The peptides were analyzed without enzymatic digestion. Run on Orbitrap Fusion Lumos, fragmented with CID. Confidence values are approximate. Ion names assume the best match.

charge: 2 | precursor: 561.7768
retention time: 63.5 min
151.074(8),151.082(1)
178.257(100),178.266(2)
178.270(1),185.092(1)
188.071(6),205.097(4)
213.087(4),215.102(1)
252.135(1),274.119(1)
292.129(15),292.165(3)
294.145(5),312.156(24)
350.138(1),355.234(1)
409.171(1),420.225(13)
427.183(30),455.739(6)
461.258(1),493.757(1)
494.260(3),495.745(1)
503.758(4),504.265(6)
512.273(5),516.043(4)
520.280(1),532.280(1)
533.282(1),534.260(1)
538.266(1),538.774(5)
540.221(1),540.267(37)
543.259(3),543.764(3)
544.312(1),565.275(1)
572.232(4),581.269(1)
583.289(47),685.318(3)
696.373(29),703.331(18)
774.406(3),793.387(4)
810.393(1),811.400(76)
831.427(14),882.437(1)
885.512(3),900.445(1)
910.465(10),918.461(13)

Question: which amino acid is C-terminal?
Tryptophan (W)

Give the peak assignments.
- 205.097: y1 +W
- 292.129: y2 +S
- 420.225: y3 +K
- 583.289: y4 +Y
- 696.373: y5 +I
- 811.400: y6 +D
- 910.465: y7 +V
- 455.739: y7²⁺
- 504.265: y8²⁺ +P
- 213.087: b2 +DP
- 312.156: b3 +V
- 427.183: b4 +D
- 540.267: b5 +I
- 703.331: b6 +Y
- 831.427: b7 +K
- 918.461: b8 +S
- 274.119: y2-H2O
- 565.275: y4-H2O
- 793.387: y6-H2O
- 294.145: b3-H2O
- 409.171: b4-H2O
- 685.318: b6-H2O
- 900.445: b8-H2O
- 185.092: a2
- 512.273: a5
- 215.102: internal-VD
- 292.165: internal-YK
- 520.280: internal-DIYK

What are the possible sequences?
DPVDIYKSW
Probability: 0.99
Other contenders: -

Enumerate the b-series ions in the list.
b2, b3, b4, b5, b6, b7 and b8.

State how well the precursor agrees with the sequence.
m/z calculated: 561.7769. Resulting error: -0.2 ppm.